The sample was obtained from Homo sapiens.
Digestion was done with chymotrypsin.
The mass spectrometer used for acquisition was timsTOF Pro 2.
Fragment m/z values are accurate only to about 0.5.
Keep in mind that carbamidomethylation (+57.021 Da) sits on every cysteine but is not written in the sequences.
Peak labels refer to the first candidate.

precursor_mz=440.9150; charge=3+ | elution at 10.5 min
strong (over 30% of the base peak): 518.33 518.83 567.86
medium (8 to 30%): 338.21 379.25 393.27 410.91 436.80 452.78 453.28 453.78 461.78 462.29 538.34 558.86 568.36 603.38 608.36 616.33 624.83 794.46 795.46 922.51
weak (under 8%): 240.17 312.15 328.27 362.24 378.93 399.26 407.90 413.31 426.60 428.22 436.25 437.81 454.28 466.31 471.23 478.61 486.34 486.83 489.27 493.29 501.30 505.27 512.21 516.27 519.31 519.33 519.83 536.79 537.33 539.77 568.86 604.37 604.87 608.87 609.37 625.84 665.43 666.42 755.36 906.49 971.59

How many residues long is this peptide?
Its length is 11 residues.

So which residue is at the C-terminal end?
Tyrosine (Y).

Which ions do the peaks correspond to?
[(338.21, "y2"), (466.31, "y3"), (537.33, "y4"), (665.43, "y5"), (794.46, "y6"), (922.51, "y7"), (461.78, "y7++"), (518.33, "y8++"), (567.86, "y9++"), (379.25, "y9+++"), (603.38, "y10++"), (399.26, "b4"), (428.22, "b8++"), (452.78, "y7-H2O++"), (558.86, "y9-H2O++")]

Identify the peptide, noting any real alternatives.
  DAVLQEKAKRY (secure, 99%)

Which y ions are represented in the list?
y2, y3, y4, y5, y6, y7, y8, y9 and y10.

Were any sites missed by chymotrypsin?
1 missed, following L4.

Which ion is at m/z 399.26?
The m/z 399.26 peak is b4, meaning the first 4 residues (DAVL), charge 1+.

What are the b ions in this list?
b4 and b8.